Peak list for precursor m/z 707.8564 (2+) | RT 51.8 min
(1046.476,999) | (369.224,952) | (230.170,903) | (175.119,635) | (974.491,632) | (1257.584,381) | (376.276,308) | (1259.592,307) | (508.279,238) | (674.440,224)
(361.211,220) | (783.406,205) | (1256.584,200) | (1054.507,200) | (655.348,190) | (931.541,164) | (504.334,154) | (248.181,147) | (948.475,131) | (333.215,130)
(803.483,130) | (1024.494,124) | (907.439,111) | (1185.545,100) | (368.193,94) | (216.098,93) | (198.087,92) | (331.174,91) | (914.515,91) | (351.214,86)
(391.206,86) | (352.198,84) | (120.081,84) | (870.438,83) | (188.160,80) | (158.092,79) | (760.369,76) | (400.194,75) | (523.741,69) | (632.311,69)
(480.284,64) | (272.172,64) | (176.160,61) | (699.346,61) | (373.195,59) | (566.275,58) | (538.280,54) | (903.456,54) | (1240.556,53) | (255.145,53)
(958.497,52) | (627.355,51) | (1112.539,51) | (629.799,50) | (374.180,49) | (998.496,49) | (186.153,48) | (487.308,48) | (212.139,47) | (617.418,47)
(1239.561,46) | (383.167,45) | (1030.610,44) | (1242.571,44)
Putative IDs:
1. [+229.1629]-MFFQSQNQR (99%)
Intensity explained: 34%
Taxon: Drosophila melanogaster
Observed mass: 1413.698 Da
Peak identities: 120.081: imm. F, 158.092: y1-NH3, 175.119: y1, 230.170: whole tag, 333.215: a1, 361.211: b1, 400.194: y3-NH3, 480.284: a2, 508.279: b2, 627.355: a3, 632.311: y5, 655.348: b3, 699.346: precursor-NH3++, 760.369: y6, 783.406: b4, 870.438: b5, 907.439: y7, 998.496: b6, 1054.507: y8, 1112.539: b7

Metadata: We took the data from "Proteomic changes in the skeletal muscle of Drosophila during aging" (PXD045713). The biological material was derived from Drosophila melanogaster. Sample details: run type: fraction series; strain: w1118; material: thorax (skeletal muscle), male; mixed conditions: age 1 week and 8 weeks; fraction: 13. Proteolysis: trypsin. Tandem mass spectra were obtained on Orbitrap Fusion by means of HCD fragmentation.